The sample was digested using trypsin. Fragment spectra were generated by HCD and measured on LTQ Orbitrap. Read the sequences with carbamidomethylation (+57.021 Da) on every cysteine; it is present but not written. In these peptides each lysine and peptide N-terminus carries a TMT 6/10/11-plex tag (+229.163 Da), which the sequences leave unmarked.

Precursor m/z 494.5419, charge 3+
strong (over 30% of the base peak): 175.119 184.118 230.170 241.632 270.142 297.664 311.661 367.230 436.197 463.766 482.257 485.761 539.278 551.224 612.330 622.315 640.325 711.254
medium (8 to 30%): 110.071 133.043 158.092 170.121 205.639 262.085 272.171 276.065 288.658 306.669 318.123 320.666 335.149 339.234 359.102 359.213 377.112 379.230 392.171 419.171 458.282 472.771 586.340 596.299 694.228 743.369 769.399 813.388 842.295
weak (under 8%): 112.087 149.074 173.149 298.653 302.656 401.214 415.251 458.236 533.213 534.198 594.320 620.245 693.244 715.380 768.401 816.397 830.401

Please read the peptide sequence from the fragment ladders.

With m/z 494.5419 and charge 3+, the precursor has a neutral mass of 1480.604 Da.

Here is the y series, read from the C-terminus and starting from water plus a proton (19.018):
y1 175.119: +156.101 = R
y2 335.149: +160.030 = C(+57.02)
y3 436.197: +101.048 = T
y4 551.224: +115.027 = D
y5 711.254: +160.030 = C(+57.02)
y6 842.295: +131.041 = M
Spacing between the final y ion and MH+: 639.32 = a gap of unknown composition

b ladder, read from the N-terminal end, beginning with a proton (1.007):
b1 367.230: +366.223 = H with the terminal +229.16
b2 482.257: +115.027 = D
b3 539.278: +57.021 = G
b4 640.325: +101.047 = T

So the match is HDGTMCDTCR, and its mass works out to 1480.606 Da.

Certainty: 99%
Peak identities: {"immonium H": 110.07, "immonium R-NH3": 112.09, "immonium C(cam)": 133.04, "y1-NH3+": 158.09, "y1+": 175.12, "b1++": 184.12, "intact tag": 230.17, "b2++": 241.63, "internal TC": 262.09, "b3++": 270.14, "internal CD": 276.07, "b4-H2O++": 311.66, "y2-NH3+": 318.12, "b4++": 320.67, "y2+": 335.15, "a1+": 339.23, "internal CDT-H2O": 359.10, "b1+": 367.23, "internal CDT": 377.11, "y3-NH3+": 419.17, "y3+": 436.20, "b2+": 482.26, "y4-H2O+": 533.21, "y4-NH3+": 534.20, "b3+": 539.28, "y4+": 551.22, "a4+": 612.33, "b4-H2O+": 622.32, "b4+": 640.33, "y5-H2O+": 693.24, "y5-NH3+": 694.23, "y5+": 711.25, "y6+": 842.30}